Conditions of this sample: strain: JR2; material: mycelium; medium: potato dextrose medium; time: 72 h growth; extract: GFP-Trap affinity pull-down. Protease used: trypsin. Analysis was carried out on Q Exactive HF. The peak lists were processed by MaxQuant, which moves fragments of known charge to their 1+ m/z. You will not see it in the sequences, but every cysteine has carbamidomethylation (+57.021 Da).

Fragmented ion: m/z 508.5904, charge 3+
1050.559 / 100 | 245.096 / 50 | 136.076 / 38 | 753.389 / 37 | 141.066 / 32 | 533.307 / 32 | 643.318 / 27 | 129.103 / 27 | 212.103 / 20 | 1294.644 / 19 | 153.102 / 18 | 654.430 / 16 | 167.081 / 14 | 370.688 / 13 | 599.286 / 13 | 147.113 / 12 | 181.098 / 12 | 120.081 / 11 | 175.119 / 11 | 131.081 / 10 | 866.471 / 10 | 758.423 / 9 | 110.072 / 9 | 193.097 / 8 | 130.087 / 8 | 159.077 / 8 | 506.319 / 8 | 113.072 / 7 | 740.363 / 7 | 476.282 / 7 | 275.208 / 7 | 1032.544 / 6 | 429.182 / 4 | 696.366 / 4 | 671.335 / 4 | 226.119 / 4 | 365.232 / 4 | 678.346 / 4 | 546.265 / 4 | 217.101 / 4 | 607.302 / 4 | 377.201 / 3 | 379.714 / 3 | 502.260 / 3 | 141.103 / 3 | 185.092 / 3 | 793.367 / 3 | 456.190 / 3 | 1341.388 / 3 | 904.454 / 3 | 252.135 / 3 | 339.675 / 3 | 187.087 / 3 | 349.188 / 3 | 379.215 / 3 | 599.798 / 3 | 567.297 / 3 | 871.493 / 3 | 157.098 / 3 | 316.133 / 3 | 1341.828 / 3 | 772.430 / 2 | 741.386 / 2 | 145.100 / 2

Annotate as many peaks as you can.
147.113 [y1]; 275.208 [y2]; 476.282 [y4]; 533.307 [y5]; 696.366 [y6]; 753.389 [y7]; 377.201 [y7(2+)]; 866.471 [y8]; 1050.559 [y10]; 1294.644 [y12]; 159.077 [b2]; 129.103 [y1-H2O]; 130.087 [y1-NH3]; 1032.544 [y10-H2O]; 141.066 [b2-H2O]; 212.103 [b3-H2O]; 456.190 [b5-H2O]; 131.081 [a2]; 157.098 [internal PS-CO]; 167.081 [internal PS-H2O]; 185.092 [internal PS]; 217.101 [internal PM(ox)-CO]; 245.096 [internal PM(ox)]; 316.133 [internal APM(ox)]; 429.182 [internal PM(ox)PS]; 599.286 [internal PM(ox)PSIG]; 136.076 [imm. Y]

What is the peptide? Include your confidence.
{"GTAPM(ox)PSIGYGSNKK": "99%"}

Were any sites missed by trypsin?
Yes: after K14 (1 in all).

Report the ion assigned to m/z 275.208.
It is y2 at m/z 275.208: the last 2 residues (KK), charge 1+.

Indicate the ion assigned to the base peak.
m/z 1050.559 = y10; the last 10 residues (PSIGYGSNKK), charge 1+.